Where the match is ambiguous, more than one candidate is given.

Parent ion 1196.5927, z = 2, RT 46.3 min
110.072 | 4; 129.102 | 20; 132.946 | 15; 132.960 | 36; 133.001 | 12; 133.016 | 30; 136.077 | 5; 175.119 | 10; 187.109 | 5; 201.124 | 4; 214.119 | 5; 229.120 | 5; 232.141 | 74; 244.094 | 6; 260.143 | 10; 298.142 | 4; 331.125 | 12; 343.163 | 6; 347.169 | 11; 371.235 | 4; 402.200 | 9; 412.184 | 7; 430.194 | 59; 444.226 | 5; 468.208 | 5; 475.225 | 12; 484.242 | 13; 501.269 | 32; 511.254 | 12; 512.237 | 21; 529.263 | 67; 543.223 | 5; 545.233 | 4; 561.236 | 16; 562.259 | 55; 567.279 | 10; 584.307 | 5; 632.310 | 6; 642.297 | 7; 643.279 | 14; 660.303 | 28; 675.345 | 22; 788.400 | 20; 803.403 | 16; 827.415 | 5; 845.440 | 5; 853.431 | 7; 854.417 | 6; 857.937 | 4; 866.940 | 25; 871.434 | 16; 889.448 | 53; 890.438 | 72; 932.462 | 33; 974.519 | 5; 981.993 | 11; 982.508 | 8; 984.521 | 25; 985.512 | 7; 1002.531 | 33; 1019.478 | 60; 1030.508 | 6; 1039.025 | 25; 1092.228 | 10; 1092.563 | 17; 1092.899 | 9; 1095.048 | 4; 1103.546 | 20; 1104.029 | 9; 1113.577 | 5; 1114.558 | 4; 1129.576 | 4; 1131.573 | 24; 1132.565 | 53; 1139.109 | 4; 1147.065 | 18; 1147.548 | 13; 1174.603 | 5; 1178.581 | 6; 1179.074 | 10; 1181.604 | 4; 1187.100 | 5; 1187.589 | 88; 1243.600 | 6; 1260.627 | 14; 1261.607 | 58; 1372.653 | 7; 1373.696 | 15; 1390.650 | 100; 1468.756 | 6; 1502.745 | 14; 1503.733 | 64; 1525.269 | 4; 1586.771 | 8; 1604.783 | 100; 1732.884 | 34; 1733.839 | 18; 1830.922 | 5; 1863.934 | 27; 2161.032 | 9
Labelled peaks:
175.12: y(1)
187.11: b(2)
201.12: internal IS
214.12: internal NV
232.14: y(2)
244.09: internal EN
260.14: internal MK
298.14: b(3)-H2O
331.13: internal SEN
343.16: internal ENV
347.17: y(3)
402.20: a(4)
412.18: b(4)-H2O
430.19: b(4)
475.23: y(4)
501.27: a(5)
511.25: b(5)-H2O
512.24: b(5)-NH3
529.26: b(5)
545.23: y(5)-NH3
562.26: y(5)
632.31: a(6)
642.30: b(6)-H2O
643.28: b(6)-NH3
660.30: b(6)
675.35: y(6)
788.40: b(7)
803.40: y(7)
857.94: y(15)-H2O^2
866.94: y(15)^2
871.43: b(8)-H2O
889.45: b(8)
890.44: y(8)
932.46: y(16)^2
981.99: y(17)^2
984.52: b(9)-H2O
985.51: b(9)-NH3
1002.53: b(9)
1019.48: y(9)
1030.51: y(18)-NH3^2
1039.03: y(18)^2
1103.55: y(19)^2
1113.58: b(10)-H2O
1114.56: b(10)-NH3
1131.57: b(10)
1132.57: y(10)
1147.07: y(20)^2
1187.59: prec-H2O^2
1243.60: b(11)-NH3
1260.63: b(11)
1261.61: y(11)
1372.65: y(12)-H2O
1373.70: b(12)
1390.65: y(12)
1502.75: b(13)
1503.73: y(13)
1586.77: y(14)-H2O
1604.78: y(14)
1732.88: y(15)
1830.92: b(16)
1863.93: y(16)
2161.03: b(19)
Best match: VSENVMKTIEEIESQISQDGR, confident
Modified residues: none
Elemental formula: C98H166N28O39S
Calculated monoisotopic mass: 2391.1588 Da
Mass error: +5.0 ppm
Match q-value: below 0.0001
Species: Methanococcus maripaludis
Precursor neutral mass: 2391.171 Da
Residues the ladder does not order: none

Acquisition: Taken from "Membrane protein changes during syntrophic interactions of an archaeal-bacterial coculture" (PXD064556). Species in the dataset: Nitratidesulfovibrio vulgaris str. Hildenborough and Methanococcus maripaludis S2. The sample: treatment: monoculture; material: whole cells; medium: CCMA medium, anaerobic, 37 °C; time: stationary phase. Proteins were subjected to digestion with trypsin. Instrument used: Orbitrap Exploris 480. Fragmentation used: HCD.